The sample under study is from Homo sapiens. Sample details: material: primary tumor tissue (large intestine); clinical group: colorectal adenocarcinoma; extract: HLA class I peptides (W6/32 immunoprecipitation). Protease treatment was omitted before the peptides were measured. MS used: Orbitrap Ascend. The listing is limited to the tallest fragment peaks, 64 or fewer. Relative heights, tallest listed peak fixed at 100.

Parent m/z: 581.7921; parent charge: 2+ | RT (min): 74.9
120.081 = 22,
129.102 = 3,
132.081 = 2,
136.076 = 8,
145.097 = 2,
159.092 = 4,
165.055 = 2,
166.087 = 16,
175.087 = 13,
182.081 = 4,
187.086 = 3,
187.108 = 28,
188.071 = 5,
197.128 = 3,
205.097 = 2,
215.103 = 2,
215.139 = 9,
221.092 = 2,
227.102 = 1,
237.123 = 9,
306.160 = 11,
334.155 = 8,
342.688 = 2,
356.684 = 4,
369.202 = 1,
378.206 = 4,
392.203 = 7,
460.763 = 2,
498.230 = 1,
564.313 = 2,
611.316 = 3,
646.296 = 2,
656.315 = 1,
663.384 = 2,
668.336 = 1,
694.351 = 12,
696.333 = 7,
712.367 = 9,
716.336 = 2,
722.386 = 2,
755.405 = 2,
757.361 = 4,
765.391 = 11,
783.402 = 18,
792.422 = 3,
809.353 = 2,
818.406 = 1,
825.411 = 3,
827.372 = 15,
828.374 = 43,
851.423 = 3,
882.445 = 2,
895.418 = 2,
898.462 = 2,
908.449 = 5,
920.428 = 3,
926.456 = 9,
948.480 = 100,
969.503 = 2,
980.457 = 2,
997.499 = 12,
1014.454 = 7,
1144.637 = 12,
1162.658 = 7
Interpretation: DVPERDLTAF
Conf.: 0.99
Mods: none
Elemental formula: C51H79N13O18
Intensity explained: 49%
Organism: Homo sapiens
Observed mass: 1161.570 Da
Order not shown by the fragments: D1-V2, R5-L7
Matched peaks:
120.081 = 22 "immonium F",
129.102 = 3 "unassigned",
132.081 = 2 "unassigned",
136.076 = 8 "unassigned",
145.097 = 2 "unassigned",
159.092 = 4 "unassigned",
165.055 = 2 "unassigned",
166.087 = 16 "y1",
175.087 = 13 "unassigned",
182.081 = 4 "unassigned",
187.086 = 3 "unassigned",
187.108 = 28 "a2",
188.071 = 5 "unassigned",
197.128 = 3 "VP internal",
205.097 = 2 "unassigned",
215.103 = 2 "b2",
215.139 = 9 "LT internal",
221.092 = 2 "unassigned",
227.102 = 1 "PE internal",
237.123 = 9 "y2",
306.160 = 11 "unassigned",
334.155 = 8 "unassigned",
342.688 = 2 "unassigned",
356.684 = 4 "unassigned",
369.202 = 1 "unassigned",
378.206 = 4 "unassigned",
392.203 = 7 "unassigned",
460.763 = 2 "unassigned",
498.230 = 1 "PERD internal",
564.313 = 2 "unassigned",
611.316 = 3 "PERDL internal",
646.296 = 2 "unassigned",
656.315 = 1 "unassigned",
663.384 = 2 "unassigned",
668.336 = 1 "unassigned",
694.351 = 12 "unassigned",
696.333 = 7 "unassigned",
712.367 = 9 "PERDLT internal",
716.336 = 2 "unassigned",
722.386 = 2 "y6",
755.405 = 2 "unassigned",
757.361 = 4 "unassigned",
765.391 = 11 "unassigned",
783.402 = 18 "unassigned",
792.422 = 3 "unassigned",
809.353 = 2 "unassigned",
818.406 = 1 "unassigned",
825.411 = 3 "b7",
827.372 = 15 "unassigned",
828.374 = 43 "unassigned",
851.423 = 3 "y7",
882.445 = 2 "unassigned",
895.418 = 2 "unassigned",
898.462 = 2 "a8",
908.449 = 5 "b8-H2O",
920.428 = 3 "unassigned",
926.456 = 9 "b8",
948.480 = 100 "y8",
969.503 = 2 "a9",
980.457 = 2 "unassigned",
997.499 = 12 "b9",
1014.454 = 7 "unassigned",
1144.637 = 12 "unassigned",
1162.658 = 7 "unassigned"